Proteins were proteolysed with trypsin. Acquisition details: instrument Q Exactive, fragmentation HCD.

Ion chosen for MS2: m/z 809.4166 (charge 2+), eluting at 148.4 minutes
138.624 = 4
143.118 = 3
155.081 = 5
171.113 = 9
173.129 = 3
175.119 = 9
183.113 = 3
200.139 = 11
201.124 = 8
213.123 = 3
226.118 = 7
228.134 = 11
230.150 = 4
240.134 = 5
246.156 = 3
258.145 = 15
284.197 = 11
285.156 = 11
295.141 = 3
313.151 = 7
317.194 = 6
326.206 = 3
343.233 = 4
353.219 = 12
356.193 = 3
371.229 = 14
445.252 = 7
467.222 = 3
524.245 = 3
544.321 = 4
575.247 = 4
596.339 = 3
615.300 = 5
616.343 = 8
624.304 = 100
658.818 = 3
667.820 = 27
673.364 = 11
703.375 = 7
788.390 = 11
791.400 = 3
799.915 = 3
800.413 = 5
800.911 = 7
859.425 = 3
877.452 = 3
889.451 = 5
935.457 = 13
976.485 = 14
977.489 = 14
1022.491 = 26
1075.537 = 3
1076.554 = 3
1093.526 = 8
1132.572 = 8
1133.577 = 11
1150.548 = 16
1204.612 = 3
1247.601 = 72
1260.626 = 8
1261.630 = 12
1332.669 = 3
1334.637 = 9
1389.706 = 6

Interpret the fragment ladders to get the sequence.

Precursor neutral mass is 1616.819 Da (m/z 809.4166, charge state 2+).

Series: y; read from: C-terminus; start: water plus a proton (19.018):
y1 175.119: +156.101 = R
y2 246.156: +71.037 = A
y3 317.194: +71.038 = A
y4 445.252: +128.058 = Q
y5 544.321: +99.069 = V
y6 673.364: +129.043 = E
y7 788.390: +115.026 = D
y8 935.457: +147.067 = F
y9 1022.491: +87.034 = S
y10 1093.526: +71.035 = A
y11 1150.548: +57.022 = G
y12 1247.601: +97.053 = P
y13 1334.637: +87.036 = S
The last y ion falls 283.19 short of MH+, which corresponds to an unread stretch

From the N-terminus, the b series, with one proton (1.007) as its origin:
b2 171.113: +170.106 = a mass that would fit A + V, or G + L/I
b3 284.197: +113.084 = L/I
b4 371.229: +87.032 = S
b? 596.339: +225.110 = a mass that would fit P + Q

Combined: [170.106 Da]LSPGASFDEVQAAR. These steps give only the mass of each gap. Read L as L or I.

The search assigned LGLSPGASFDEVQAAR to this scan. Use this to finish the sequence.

Gap 170.106 -> LG (170.106)
The whole peptide comes to 1616.816 Da, against 1616.819 measured.

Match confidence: 99%
Matched peaks: 143.118 [a2], 155.081 [internal-PG], 171.113 [b2], 173.129 [internal-LS-28], 175.119 [y1], 183.113 [internal-LS-18], 201.124 [internal-LS], 226.118 [internal-PGA], 240.134 [internal-GLS-18], 246.156 [y2], 258.145 [internal-GLS], 284.197 [b3], 313.151 [internal-SPGA], 317.194 [y3], 343.233 [a4], 353.219 [b4-18], 371.229 [b4], 445.252 [y4], 544.321 [y5], 575.247 [internal-PGASFD], 596.339 [b7], 615.300 [y12-18^2+], 624.304 [y12^2+], 658.818 [y13-18^2+], 667.820 [y13^2+], 673.364 [y6], 788.390 [y7], 800.413 [prec-18^2+], 800.911 [prec-18^2+ iso1], 935.457 [y8], 1022.491 [y9], 1093.526 [y10], 1150.548 [y11], 1247.601 [y12], 1334.637 [y13]
Probably co-isolated: NLGAGAGVSWSPSSGLR (2+), giving 228.134 [b2], 285.156 [b3], 356.193 [b4], 616.343 [y6], 703.375 [y7], 889.451 [y8], 976.485 [y9], 1132.572 [y11], 1260.626 [y13]